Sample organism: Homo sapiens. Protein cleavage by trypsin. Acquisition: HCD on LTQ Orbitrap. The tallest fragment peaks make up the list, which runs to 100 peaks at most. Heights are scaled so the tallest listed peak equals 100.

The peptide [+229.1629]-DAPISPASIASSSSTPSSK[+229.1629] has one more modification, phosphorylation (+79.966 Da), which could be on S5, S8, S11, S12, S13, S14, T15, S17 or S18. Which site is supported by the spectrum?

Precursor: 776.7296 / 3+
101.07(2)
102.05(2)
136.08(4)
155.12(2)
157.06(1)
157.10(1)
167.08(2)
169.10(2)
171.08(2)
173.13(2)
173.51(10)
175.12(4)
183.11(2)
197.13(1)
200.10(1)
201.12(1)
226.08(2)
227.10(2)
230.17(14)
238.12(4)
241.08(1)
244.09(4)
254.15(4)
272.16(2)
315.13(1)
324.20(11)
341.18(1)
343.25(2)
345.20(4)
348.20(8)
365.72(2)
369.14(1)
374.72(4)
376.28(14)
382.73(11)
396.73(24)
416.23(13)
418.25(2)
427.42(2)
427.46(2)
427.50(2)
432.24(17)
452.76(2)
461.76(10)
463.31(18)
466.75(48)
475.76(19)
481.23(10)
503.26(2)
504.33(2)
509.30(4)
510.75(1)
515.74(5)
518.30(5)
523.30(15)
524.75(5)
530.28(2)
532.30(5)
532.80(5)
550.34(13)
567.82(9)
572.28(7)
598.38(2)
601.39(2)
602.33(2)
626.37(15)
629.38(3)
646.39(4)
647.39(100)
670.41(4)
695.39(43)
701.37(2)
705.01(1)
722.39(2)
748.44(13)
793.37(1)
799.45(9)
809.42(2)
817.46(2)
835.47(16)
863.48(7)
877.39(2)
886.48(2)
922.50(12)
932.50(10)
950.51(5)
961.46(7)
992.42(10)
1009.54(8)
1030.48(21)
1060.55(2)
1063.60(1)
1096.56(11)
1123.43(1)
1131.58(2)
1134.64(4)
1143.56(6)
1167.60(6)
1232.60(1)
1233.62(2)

b5+ at 793.37 and b7+ at 961.46 can be matched with the modification on S5, but not with it on S8. On the basis of b7+ at 961.46, y9+ at 1096.56 and y10+ at 1167.60, the site that fits is S5, not S11. There is a fit between b7+ at 961.46, y8+ at 1009.54 and y9+ at 1096.56 and S5, and none between b7+ at 961.46, y8+ at 1009.54 and y9+ at 1096.56 and S12. The site is S5: [+229.1629]-DAPIS[+79.9663]PASIASSSSTPSSK[+229.1629].

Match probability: 99%
What each peak is:
- int AP, 169.10
- int SI-CO, 173.13
- int SI-H2O, 183.11
- int SI, 201.12
- tag ion, 230.17
- int ASI-H2O, 254.15
- int ASI, 272.16
- y4++, 324.20
- b1+, 345.20
- y5-H2O++, 365.72
- y5++, 374.72
- y1+, 376.28
- b2+, 416.23
- y2+, 463.31
- y3+, 550.34
- a4+, 598.38
- b4+, 626.37
- y4-H2O+, 629.38
- y4+, 647.39
- b5-H3PO4+, 695.39
- y5+, 748.44
- b5+, 793.37
- y6-H2O+, 817.46
- y6+, 835.47
- b7-H3PO4+, 863.48
- y7+, 922.50
- b8-H3PO4+, 950.51
- b7+, 961.46
- y8+, 1009.54
- b8-H2O+, 1030.48
- b9-H3PO4+, 1063.60
- y9+, 1096.56
- b10-H3PO4+, 1134.64
- b9-H2O+, 1143.56
- y10+, 1167.60
- b10+, 1232.60